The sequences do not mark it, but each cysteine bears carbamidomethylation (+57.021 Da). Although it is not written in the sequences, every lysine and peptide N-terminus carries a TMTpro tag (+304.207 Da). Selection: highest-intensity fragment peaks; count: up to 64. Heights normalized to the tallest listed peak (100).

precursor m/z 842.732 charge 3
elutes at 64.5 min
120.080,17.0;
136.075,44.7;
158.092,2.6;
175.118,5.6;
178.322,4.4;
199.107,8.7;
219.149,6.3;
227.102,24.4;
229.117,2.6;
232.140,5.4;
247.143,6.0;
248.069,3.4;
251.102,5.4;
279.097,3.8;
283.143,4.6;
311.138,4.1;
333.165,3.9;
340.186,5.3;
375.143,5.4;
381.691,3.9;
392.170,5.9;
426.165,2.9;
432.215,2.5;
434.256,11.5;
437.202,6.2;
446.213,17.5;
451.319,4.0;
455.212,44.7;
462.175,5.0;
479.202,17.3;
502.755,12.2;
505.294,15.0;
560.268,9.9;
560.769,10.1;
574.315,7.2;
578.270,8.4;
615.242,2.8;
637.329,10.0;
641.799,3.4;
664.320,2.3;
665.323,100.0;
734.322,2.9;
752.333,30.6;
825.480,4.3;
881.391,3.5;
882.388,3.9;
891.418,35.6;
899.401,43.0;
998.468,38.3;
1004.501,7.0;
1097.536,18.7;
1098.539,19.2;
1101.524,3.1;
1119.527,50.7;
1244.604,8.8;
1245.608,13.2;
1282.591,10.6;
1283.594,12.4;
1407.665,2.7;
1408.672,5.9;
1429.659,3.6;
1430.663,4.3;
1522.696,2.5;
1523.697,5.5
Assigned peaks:
  120.080 imm. F
  136.075 imm. Y
  158.092 y1-NH3
  175.118 y1
  199.107 internal-PE-CO
  219.149 internal-FV-CO
  227.102 internal-PE
  229.117 internal-LD
  232.140 y2
  247.143 internal-FV
  248.069 internal-SC
  251.102 internal-DY-CO
  279.097 internal-DY
  283.143 internal-YF-CO
  311.138 internal-YF
  340.186 internal-PEL
  375.143 y3-NH3
  392.170 y3
  426.165 internal-DYF
  434.256 b1
  455.212 internal-PELD
  462.175 y4-NH3
  479.202 y4
  505.294 b2
  578.270 y5
  637.329 a3
  665.323 b3
  734.322 y7-H2O
  752.333 y7
  881.391 y8-H2O
  882.388 y8-H2O+i
  891.418 b5
  899.401 y8
  998.468 y9
  1004.501 b6
  1097.536 y10
  1098.539 y10+i
  1101.524 b7-H2O
  1119.527 b7
  1244.604 y11
  1245.608 y11+i
  1282.591 b8
  1283.594 b8+i
  1407.665 y12
  1429.659 b9
  1430.663 b9+i
  1522.696 y13
Candidates: {"EACPELDYFVVFSSVSCGR": "confident, 99%"}
Elemental formula: C105[13C]7H169N25[15N]2O35S2 | Share of listed intensity explained: 87% | Taxon: Homo sapiens | Residues the ladder does not order: P4-E5

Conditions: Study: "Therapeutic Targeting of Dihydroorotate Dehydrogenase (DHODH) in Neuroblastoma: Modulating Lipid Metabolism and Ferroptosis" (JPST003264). Taxon: Homo sapiens. The sample: strain: SK-N-BE(2)C; material: cells; medium: DMEM with 10% fetal bovine serum; mixed conditions: Regorafenib vs DMSO vehicle, DHODH shRNA knockdown vs LacZ control; fraction: fraction 7. Protein digestion was performed with trypsin. The instrument in this experiment was Orbitrap Fusion Lumos; ions were fragmented by HCD.